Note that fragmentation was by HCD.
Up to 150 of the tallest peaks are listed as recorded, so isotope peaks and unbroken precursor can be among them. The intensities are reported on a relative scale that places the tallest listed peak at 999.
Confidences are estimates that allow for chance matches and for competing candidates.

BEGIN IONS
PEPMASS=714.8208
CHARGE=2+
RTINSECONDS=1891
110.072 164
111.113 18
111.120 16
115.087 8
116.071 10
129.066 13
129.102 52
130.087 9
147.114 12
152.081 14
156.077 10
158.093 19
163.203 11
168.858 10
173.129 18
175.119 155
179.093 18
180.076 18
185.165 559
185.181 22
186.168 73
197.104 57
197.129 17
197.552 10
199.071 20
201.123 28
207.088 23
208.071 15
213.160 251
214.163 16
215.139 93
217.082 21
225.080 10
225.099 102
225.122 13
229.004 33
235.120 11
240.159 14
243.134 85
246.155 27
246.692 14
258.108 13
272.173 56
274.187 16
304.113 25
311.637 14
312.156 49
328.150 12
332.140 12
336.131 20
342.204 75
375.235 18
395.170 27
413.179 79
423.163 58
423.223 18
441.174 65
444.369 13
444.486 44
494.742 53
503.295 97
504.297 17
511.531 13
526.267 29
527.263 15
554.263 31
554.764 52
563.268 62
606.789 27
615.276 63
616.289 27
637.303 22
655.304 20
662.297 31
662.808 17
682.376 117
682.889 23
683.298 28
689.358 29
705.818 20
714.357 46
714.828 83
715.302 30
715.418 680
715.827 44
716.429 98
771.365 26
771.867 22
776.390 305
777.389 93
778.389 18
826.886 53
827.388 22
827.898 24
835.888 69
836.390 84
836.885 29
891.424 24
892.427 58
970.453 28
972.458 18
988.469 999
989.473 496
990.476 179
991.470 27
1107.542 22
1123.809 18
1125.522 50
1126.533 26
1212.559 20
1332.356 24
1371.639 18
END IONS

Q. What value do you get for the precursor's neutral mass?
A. In daltons, 1427.627, from (m/z − 1.00728) × 2.

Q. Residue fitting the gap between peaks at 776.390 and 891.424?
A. Measured gap 115.034 versus residue mass 115.027: a match to aspartate (D).

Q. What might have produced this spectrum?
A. SESHPDSGEQTVR
Conf.: 0.99
Lower-ranked matches: none close

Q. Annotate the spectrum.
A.
m/z 110.072: imm(H)
m/z 158.093: y1-NH3
m/z 173.129: int TV-CO
m/z 175.119: y1
m/z 197.104: int SH-CO
m/z 199.071: b2-H2O
m/z 201.123: int TV
m/z 207.088: int SH-H2O
m/z 217.082: b2
m/z 225.099: int SH
m/z 235.120: int HP
m/z 258.108: int EQ
m/z 274.187: y2
m/z 304.113: b3
m/z 375.235: y3
m/z 413.179: a4
m/z 423.163: b4-H2O
m/z 441.174: b4
m/z 494.742: y9²⁺
m/z 503.295: y4
m/z 504.297: y4 isotope
m/z 554.263: y10-H2O²⁺
m/z 563.268: y10²⁺
m/z 606.789: y11²⁺
m/z 662.297: y12-H2O²⁺
m/z 689.358: y6
m/z 705.818: p-H2O²⁺
m/z 776.390: y7
m/z 777.389: y7 isotope
m/z 778.389: y7 2nd isotope
m/z 891.424: y8
m/z 970.453: y9-H2O
m/z 988.469: y9
m/z 989.473: y9 isotope
m/z 990.476: y9 2nd isotope
m/z 1125.522: y10
m/z 1126.533: y10 isotope
m/z 1212.559: y11

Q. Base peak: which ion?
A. Identity of m/z 988.469: y9 - the last 9 residues (PDSGEQTVR), charge 1+.

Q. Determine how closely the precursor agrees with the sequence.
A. Computed m/z 714.8211, giving -0.5 ppm error.